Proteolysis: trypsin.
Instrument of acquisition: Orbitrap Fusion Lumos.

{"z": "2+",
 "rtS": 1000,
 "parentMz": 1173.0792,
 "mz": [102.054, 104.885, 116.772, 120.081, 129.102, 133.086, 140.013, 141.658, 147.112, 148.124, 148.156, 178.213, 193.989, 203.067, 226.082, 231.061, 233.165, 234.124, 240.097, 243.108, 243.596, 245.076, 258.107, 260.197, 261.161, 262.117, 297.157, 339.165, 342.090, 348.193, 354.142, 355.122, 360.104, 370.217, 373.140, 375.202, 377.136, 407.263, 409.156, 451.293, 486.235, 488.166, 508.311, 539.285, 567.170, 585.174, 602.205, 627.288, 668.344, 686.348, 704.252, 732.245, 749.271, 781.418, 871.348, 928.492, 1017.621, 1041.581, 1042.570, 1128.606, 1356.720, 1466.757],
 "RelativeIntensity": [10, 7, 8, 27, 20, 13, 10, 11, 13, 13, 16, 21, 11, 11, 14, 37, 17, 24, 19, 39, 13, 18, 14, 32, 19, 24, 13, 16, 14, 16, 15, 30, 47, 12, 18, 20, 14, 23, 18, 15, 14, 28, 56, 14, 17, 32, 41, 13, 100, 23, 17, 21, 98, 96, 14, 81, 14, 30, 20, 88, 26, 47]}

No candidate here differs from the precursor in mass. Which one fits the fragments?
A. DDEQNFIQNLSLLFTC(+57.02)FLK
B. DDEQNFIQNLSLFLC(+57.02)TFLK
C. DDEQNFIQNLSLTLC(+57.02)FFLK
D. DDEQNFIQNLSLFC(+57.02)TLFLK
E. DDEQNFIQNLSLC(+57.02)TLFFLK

B = DDEQNFIQNLSLFLC(+57.02)TFLK.

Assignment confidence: 99%
Explained peaks: 147.112 -> y1, 260.197 -> y2, 407.263 -> y3, 508.311 -> y4, 668.344 -> y5, 781.418 -> y6, 928.492 -> y7, 1041.581 -> y8, 1128.606 -> y9, 231.061 -> b2, 360.104 -> b3, 488.166 -> b4, 602.205 -> b5, 749.271 -> b6, 129.102 -> y1-H2O, 1466.757 -> y12-NH3, 342.090 -> b3-H2O, 585.174 -> b5-NH3, 732.245 -> b6-NH3, 203.067 -> a2, 233.165 -> int(FI-CO), 234.124 -> int(NF-CO), 240.097 -> int(EQ-H2O), 243.108 -> int(QN), 245.076 -> int(DE), 258.107 -> int(EQ), 261.161 -> int(FI), 262.117 -> int(NF), 348.193 -> int(SLF), 375.202 -> int(NFI), 102.054 -> immonium E, 120.081 -> immonium F